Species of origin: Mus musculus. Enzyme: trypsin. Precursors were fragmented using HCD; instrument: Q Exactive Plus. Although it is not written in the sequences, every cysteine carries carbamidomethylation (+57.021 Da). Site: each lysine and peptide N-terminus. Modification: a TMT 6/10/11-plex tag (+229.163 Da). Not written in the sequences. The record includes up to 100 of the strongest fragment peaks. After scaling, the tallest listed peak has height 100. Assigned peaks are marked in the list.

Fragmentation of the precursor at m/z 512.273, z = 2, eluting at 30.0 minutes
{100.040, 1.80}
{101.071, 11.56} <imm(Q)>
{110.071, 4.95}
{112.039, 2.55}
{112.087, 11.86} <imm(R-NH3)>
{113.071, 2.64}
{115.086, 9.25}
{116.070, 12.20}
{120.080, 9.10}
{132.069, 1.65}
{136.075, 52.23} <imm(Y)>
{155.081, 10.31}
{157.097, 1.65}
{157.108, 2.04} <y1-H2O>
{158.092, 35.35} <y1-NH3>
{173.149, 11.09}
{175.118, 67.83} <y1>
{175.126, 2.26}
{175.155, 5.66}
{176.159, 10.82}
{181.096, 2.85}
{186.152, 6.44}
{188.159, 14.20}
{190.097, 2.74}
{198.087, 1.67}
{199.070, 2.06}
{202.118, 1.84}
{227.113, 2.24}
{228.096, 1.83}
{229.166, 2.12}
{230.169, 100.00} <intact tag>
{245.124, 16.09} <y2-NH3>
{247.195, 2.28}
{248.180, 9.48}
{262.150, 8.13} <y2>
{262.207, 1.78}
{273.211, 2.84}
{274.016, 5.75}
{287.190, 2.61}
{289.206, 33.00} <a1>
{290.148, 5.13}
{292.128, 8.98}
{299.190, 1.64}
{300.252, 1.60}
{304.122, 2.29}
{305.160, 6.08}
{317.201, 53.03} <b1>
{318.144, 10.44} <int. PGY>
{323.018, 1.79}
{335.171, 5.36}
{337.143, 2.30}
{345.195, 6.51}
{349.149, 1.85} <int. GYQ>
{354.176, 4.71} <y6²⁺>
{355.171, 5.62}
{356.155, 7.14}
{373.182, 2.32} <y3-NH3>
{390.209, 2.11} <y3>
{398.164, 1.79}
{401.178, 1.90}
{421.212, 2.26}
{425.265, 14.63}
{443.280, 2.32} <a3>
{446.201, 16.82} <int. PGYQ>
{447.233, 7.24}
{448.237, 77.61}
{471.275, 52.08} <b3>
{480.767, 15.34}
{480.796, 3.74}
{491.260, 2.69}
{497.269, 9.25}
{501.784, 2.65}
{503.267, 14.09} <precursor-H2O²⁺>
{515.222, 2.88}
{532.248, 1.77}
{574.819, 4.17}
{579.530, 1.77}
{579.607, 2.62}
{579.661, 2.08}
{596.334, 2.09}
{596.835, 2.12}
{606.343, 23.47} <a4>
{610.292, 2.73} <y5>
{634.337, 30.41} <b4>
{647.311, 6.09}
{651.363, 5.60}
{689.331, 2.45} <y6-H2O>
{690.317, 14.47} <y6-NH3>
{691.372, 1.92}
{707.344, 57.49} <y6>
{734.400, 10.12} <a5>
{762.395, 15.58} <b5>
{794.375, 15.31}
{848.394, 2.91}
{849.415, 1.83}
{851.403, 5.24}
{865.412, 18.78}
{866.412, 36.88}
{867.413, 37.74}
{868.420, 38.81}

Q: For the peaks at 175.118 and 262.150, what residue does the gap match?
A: Between the peaks lies a gap of 87.032, matching serine (S), for which the residue mass is 87.032.

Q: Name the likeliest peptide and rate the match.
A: SPGYQSR (0.99)

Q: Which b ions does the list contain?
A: b1, b3, b4 and b5.

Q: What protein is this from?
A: Transcription factor SPT20 homolog (Supt20h, Q7TT00), residues 156 to 162 (other genes whose proteins hold it: 1).

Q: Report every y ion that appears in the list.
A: y1, y2, y3, y5 and y6.

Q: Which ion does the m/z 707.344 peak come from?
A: That peak, m/z 707.344, is y6: the last 6 residues (PGYQSR), charge 1+.